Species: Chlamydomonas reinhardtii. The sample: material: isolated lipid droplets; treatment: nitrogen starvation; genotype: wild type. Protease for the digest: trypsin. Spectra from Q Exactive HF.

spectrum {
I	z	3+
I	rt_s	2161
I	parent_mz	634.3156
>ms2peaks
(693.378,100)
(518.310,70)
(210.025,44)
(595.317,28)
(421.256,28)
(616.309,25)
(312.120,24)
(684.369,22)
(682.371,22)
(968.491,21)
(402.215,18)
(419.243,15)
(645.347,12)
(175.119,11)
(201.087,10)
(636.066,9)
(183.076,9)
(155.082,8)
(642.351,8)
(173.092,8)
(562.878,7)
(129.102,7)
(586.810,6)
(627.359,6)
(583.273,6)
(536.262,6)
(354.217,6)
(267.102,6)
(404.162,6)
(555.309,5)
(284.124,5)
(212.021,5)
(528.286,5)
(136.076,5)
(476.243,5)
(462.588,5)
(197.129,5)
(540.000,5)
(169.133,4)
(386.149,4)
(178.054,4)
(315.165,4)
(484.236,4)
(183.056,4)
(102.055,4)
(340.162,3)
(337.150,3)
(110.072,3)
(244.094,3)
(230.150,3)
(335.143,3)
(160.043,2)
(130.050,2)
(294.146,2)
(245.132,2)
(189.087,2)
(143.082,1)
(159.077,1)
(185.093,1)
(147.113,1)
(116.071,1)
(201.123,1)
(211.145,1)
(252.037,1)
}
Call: EAEADPVTKESVKIHTM(ox) (prob. 90%)
Mods: oxidation on M17
Chemical formula: C80H133N21O30S
Monoisotopic mass: 1899.9248 Da
Protein's organism: Chlamydomonas reinhardtii
Residues the ladder does not order: E1-A2, E3-D5, P6-V7, T8-V12, K13-I14, T16-M17
Identified fragments: 267.10 is y2; 404.16 is y3; 645.35 is y5; 595.32 is y10²⁺; 693.38 is y12²⁺; 201.09 is b2; 340.16 is y3-CH4SO; 386.15 is y3-H2O; 586.81 is y10-NH3²⁺; 684.37 is y12-H2O²⁺; 183.08 is b2-H2O; 312.12 is b3-H2O; 102.06 is a1; 173.09 is a2; 284.12 is internal ADP; 642.35 is internal PVTKES; 110.07 is imm. H